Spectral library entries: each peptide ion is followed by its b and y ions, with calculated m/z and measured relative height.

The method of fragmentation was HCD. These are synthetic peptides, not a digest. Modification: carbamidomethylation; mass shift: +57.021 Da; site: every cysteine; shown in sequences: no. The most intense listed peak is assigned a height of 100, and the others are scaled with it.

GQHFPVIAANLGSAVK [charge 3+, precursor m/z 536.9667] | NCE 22
147.113;11% y1,186.087;5% b2,246.181;3% y2,284.137;6% b5++,287.682;2% y6++,317.218;2% y3
323.146;3% b3,333.672;21% b6++,344.703;9% y7++,380.222;10% y8++,390.214;34% b7++,404.250;6% y4
415.740;15% y9++,425.732;48% b8++,461.272;100% y5,470.215;13% b4,472.282;17% y10++,518.272;32% b10++
567.267;2% b5,574.356;29% y6,574.814;24% b11++,603.325;3% b12++,643.877;1% y13++,646.841;1% b13++
666.336;64% b6,682.359;3% b14++,688.399;76% y7,712.406;1% y14++,731.894;4% b15++,759.436;62% y8
779.420;34% b7,830.473;69% y9,850.457;18% b8,921.494;9% b9,943.557;13% y10,1035.537;10% b10

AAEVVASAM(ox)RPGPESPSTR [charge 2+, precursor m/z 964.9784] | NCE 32
143.081;8% b2,175.119;36% y1,272.124;31% b3,371.193;42% b4,460.251;28% y4,470.261;25% b5
541.298;11% b6,542.281;13% y10++,547.283;100% y5,730.352;11% y14++,773.379;11% y7,829.420;26% y16++
927.453;77% y9,1002.504;26% b10,1382.673;31% b14,1469.705;8% b15

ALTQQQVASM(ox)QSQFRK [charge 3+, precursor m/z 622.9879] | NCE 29
147.113;3% y1,185.128;36% b2,286.176;11% b3,303.214;4% y2,333.190;2% y5++,397.219;2% y6++
414.235;2% b4,450.282;5% y3,470.737;4% y7++,514.253;15% y8++,542.293;3% b5,549.772;30% y9++
578.341;6% y4,599.306;29% y10++,663.335;37% y11++,665.373;13% y5,670.352;2% b6,727.364;70% y12++
791.394;34% y13++,793.432;10% y6,841.918;100% y14++,898.460;2% y15++,940.467;4% y7,1027.499;11% y8
1098.536;17% y9,1197.604;7% y10,1325.663;4% y11,1453.722;2% y12

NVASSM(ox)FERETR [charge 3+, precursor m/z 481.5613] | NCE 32
175.119;8% y1,214.119;16% b2,276.167;26% y2,281.159;4% y4++,285.156;4% b3,405.209;3% y3
419.214;4% y6++,492.732;3% y7++,536.248;8% y8++,579.764;30% y9++,615.283;100% y10++,664.817;5% y11++

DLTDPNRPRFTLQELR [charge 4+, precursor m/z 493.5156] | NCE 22
175.119;1% y1,229.118;9% b2,273.156;1% y4++,288.203;2% y2,330.166;1% b3,417.246;2% y3
445.193;1% b4,509.623;12% y12+++,545.304;1% y4,547.966;7% y13+++,581.648;100% y14+++,619.343;2% y15+++
657.333;1% b11++,713.875;1% b12++

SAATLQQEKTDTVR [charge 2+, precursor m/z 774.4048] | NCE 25
175.119;27% y1,230.114;9% b3,331.161;35% b4,375.235;66% y3,444.245;29% b5,490.262;23% y4
552.786;13% y9++,572.304;9% b6,591.310;35% y5,609.328;43% y10++,659.852;68% y11++,695.370;98% y12++
700.362;10% b7,719.405;52% y6,848.447;43% y7,976.506;76% y8,1104.564;100% y9,1173.575;41% b11
1217.648;35% y10

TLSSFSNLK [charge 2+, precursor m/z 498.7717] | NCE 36
147.113;13% y1,215.139;46% b2,260.197;20% y2,302.171;4% b3,304.674;1% y5++,348.190;1% y6++
374.240;22% y3,461.272;36% y4,608.340;24% y5,695.372;22% y6,782.404;100% y7,895.488;3% y8

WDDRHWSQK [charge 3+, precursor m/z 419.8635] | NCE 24
147.113;14% y1,274.645;1% y4++,275.171;2% y2,302.114;3% b2,343.174;2% y5++,355.654;6% b5++
362.203;11% y3,421.225;10% y6++,448.694;3% b6++,478.738;34% y7++,492.210;9% b7++,536.252;100% y8++
548.283;7% y4,556.239;14% b8++,573.242;2% b4,685.342;1% y5,710.300;8% b5,983.412;1% b7

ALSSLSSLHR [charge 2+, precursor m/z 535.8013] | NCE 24
175.119;12% y1,185.128;47% b2,272.160;14% b3,300.167;1% y5++,312.178;12% y2,356.709;4% y6++
359.193;8% b4,400.225;13% y7++,425.262;6% y3,443.741;100% y8++,472.277;6% b5,500.283;20% y9++
512.294;18% y4,559.309;2% b6,599.326;62% y5,646.341;1% b7,712.410;16% y6,759.425;1% b8
799.442;19% y7,886.474;64% y8,896.484;4% b9,999.558;1% y9

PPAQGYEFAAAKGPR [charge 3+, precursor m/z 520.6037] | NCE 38
165.100;1% y3++,175.119;13% y1,195.113;5% b2,229.148;10% y4++,264.666;13% y5++,266.150;12% b3
272.172;9% y2,300.185;18% y6++,329.193;70% y3,335.703;12% y7++,394.208;20% b4,409.238;9% y8++
451.230;25% b5,457.288;55% y4,473.759;3% y9++,528.325;72% y5,555.291;3% y10++,583.801;8% y11++
599.362;100% y6,614.293;30% b6,616.309;1% b12++,644.820;1% b13++,647.831;5% y12++,670.399;64% y7
683.349;7% y13++,731.875;5% y14++,743.336;82% b7,817.468;31% y8,890.404;26% b8,946.510;15% y9
961.441;10% b9,1032.479;3% b10,1103.516;1% b11,1109.574;4% y10,1166.595;15% y11,1294.654;2% y12
1365.691;2% y13